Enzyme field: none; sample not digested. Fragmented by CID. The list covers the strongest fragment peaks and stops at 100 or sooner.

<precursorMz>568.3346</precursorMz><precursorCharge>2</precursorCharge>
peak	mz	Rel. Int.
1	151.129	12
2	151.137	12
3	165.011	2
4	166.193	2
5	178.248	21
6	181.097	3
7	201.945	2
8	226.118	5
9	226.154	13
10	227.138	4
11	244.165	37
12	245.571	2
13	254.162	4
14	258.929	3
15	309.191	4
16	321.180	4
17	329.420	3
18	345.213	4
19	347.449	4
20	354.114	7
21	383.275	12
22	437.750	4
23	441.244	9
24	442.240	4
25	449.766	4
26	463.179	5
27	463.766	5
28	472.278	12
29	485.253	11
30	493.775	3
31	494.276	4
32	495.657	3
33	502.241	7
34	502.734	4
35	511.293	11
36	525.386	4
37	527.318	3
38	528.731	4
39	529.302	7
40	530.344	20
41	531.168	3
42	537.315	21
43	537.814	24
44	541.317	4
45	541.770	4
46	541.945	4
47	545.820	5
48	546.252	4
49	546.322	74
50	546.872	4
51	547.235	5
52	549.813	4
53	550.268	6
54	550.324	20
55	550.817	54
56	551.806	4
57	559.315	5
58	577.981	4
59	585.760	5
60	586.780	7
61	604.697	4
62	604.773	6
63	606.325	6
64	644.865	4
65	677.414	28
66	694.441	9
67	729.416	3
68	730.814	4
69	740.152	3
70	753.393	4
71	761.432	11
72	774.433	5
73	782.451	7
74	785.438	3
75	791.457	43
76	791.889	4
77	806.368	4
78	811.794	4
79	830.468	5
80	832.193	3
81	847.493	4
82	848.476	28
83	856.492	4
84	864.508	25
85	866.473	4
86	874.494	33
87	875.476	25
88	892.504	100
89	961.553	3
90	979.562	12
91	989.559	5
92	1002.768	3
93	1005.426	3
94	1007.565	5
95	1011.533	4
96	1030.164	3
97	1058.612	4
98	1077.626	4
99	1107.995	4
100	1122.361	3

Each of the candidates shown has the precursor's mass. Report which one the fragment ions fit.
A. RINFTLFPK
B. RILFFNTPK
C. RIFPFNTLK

RILFFNTPK, labeled B.

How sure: 99%
Fragment annotation:
mz,ion
226.154,y2-18
227.138,y2-17
244.165,y2
345.213,y3
383.275,b3
437.750,b7-18^2
441.244,y4-18
530.344,b4
606.325,y5
677.414,b5
753.393,y6
774.433,b6-17
791.457,b6
864.508,a7
866.473,y7
874.494,b7-18
875.476,b7-17
892.504,b7
961.553,y8-18
979.562,y8
989.559,b8